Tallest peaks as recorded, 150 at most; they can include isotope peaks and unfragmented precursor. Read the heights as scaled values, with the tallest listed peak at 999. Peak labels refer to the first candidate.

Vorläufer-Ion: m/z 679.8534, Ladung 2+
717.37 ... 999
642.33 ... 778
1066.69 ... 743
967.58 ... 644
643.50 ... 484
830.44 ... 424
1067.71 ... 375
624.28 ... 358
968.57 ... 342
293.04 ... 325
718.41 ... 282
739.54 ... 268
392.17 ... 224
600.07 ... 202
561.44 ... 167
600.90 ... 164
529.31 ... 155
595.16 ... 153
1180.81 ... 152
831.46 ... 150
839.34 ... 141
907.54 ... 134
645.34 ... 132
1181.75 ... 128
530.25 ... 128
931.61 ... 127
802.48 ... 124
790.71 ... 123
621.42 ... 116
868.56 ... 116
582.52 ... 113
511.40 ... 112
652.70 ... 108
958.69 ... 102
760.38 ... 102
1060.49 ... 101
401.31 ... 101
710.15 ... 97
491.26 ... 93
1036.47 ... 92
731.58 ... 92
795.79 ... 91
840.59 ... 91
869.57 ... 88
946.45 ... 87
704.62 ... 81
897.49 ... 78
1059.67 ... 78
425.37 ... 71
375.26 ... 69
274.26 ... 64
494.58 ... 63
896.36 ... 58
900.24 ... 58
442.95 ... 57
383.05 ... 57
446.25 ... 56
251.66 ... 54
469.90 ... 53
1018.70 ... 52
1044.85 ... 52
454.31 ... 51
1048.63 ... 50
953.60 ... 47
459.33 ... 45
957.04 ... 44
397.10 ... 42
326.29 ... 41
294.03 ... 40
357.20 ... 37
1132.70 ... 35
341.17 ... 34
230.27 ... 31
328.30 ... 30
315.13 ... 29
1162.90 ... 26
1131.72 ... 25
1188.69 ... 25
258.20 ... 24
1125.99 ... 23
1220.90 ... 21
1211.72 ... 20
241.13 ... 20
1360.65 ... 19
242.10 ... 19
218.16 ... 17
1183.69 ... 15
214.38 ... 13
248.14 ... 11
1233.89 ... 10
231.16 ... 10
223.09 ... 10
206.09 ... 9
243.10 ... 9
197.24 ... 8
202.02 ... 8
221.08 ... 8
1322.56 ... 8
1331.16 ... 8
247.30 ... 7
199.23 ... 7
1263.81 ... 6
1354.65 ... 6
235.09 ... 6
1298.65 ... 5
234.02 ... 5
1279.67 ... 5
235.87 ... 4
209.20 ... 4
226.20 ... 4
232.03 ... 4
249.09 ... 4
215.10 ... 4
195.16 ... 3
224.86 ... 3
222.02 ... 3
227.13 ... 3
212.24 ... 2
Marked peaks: 293.04 y2, 375.26 y3-NH3, 392.17 y3, 401.31 b4, 491.26 y4, 511.40 b5-H2O, 529.31 b5, 595.16 y10 2+, 642.33 b6, 717.37 y6, 718.41 y6 13C, 739.54 b7, 830.44 y7, 831.46 y7 13C, 868.56 b8, 967.58 b9, 968.57 b9 13C, 1048.63 b10-H2O, 1059.67 y9, 1066.69 b10, 1067.71 b10 13C, 1180.81 b11, 1181.75 b11 13C, 1188.69 y10
Best hit: GIETKLPEVVNC(+57.02)
Probability correct: 0.99
Alternative assignments: n/a
Modifications: carbamidomethylation on C12
Chemical formula: C58H99N15O20S
Calculated mass: 1357.6912 Da
Share of listed intensity explained: 56%
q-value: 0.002
Precursor neutral mass: 1357.692 Da
Specificity: one end was not made by the enzyme
Order not shown by the fragments: G1-I2

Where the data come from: The sample comes from Arabidopsis thaliana. Digestion of the proteins employed trypsin. Acquisition instrument: LTQ Orbitrap Velos. MS2 resolution: low (0.5 m/z tolerance).